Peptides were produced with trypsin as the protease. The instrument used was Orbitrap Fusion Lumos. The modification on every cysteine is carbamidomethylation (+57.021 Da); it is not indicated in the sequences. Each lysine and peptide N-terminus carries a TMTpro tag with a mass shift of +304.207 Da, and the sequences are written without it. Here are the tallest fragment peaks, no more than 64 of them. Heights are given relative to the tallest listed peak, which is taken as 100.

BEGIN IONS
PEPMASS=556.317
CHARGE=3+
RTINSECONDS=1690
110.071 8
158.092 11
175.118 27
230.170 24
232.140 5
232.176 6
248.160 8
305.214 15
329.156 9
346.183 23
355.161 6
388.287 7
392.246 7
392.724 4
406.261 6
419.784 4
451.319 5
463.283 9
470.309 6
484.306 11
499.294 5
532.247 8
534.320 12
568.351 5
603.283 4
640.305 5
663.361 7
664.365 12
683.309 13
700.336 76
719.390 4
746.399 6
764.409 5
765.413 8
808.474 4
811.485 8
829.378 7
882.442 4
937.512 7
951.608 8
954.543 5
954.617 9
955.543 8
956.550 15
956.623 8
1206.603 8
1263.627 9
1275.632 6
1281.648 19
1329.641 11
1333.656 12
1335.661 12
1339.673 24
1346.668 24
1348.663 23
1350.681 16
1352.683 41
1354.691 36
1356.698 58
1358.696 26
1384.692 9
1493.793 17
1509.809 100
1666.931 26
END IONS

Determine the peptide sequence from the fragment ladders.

Precursor m/z 556.317 at 3+ works out to 1665.929 Da neutral mass.

Reading the y ions from the C-terminus, with water plus a proton (19.018) as the start:
y1 175.118: +156.100 = R
y2 232.140: +57.022 = G
y3 346.183: +114.043 = N
y? 532.247: +186.064 = a gap consistent with W, or A + D, or E + G
y? 603.283: +71.036 = A
y? 700.336: +97.053 = P
y? 829.378: +129.042 = E
From the last y ion up to MH+: 837.56 = a gap consistent with K(+304.21) + T, after taking off the terminal +304.21

These singly charged ions give only part of the sequence: (837.56 Da)EPA(186.064 Da)NGR.

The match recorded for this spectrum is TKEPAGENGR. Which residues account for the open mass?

- [TMTpro]-TK[TMTpro]: calculated 837.557, observed 837.56
- GE: calculated 186.064, observed 186.064
Calculated mass 1665.930 Da; observed 1665.929 Da.

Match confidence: almost certain, 99%
Peaks accounted for:
700.336 y7
175.118 y1
1666.931 prec
346.183 y3
305.214 whole tag
683.309 y7-NH3
484.306 b3²⁺
158.092 y1-NH3
329.156 y3-NH3
532.247 y5
829.378 y8
355.161 int EPAG
406.261 b1
232.140 y2
568.351 b5²⁺
603.283 y6
419.784 b2²⁺